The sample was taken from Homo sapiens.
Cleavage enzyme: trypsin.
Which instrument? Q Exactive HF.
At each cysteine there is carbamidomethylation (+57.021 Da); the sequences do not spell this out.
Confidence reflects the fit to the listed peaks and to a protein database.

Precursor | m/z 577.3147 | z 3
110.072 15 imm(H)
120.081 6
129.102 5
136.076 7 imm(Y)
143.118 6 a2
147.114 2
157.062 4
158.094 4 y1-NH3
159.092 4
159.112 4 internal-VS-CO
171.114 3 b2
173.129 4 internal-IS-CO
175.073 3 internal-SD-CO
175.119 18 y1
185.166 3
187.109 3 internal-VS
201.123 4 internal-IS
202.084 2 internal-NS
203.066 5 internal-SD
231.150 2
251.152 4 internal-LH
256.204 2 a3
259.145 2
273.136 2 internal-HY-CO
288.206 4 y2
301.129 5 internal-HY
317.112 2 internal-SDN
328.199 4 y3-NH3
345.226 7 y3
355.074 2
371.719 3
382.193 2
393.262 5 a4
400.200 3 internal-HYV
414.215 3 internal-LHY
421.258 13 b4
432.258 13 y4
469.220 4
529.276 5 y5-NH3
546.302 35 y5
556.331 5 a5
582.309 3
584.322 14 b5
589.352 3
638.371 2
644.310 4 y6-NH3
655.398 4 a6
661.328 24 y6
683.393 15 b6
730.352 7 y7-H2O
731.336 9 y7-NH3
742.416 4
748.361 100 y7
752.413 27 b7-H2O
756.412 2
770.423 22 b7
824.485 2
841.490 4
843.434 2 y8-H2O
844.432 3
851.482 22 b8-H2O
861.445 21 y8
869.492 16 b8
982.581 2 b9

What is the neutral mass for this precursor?
1728.922 Da, which is the difference m/z − 1.00728 multiplied by 3.

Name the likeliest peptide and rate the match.
GLLHYVSVISDNSGLR (confidence 0.99)

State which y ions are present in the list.
y1, y2, y3, y4, y5, y6, y7 and y8.

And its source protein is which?
Laminin subunit alpha-3 (LAMA3, Q16787), residues 2846 to 2861.